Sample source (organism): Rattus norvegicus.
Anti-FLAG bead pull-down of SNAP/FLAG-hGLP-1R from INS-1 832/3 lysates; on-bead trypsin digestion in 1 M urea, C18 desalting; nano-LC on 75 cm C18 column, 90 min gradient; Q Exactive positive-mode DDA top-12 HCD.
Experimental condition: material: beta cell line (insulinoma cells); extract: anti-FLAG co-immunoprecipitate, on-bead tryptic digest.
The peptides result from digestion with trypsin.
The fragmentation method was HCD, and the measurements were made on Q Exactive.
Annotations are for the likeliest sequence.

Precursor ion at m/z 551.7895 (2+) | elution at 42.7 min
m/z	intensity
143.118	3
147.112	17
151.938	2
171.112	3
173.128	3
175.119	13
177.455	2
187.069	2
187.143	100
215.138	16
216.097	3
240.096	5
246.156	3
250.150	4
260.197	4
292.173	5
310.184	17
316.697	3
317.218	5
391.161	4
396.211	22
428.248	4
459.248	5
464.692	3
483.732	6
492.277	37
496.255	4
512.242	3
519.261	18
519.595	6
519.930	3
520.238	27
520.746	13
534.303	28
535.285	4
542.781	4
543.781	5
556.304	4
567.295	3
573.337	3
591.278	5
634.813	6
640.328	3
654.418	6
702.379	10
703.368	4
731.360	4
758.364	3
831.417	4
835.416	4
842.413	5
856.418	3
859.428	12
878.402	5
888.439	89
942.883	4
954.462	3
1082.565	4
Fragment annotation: y1 147.112, y2 260.197, y3 317.218, y5 573.337, y6 702.379, y7 831.417, y8 888.439, b2 215.138, y4-17 428.248, y5-17 556.304, b5-18 512.242, a2 187.143, precursor-18^2 542.781, int LG-28 143.118, int LG 171.112, int GE 187.069
Candidates, best first:
1) TLGEEQQGIK (confidence 0.99)
Modified residues: none | Chemical formula: C46H79N13O18 | Theoretical neutral mass: 1101.5666 Da | Error: -2.0 ppm | Protein match: Formin 1 (Fmn1, D4A4Y9) | Location: 388-397 | Neutral mass: 1101.564 Da | Order not fixed by the main ion series: T1-L2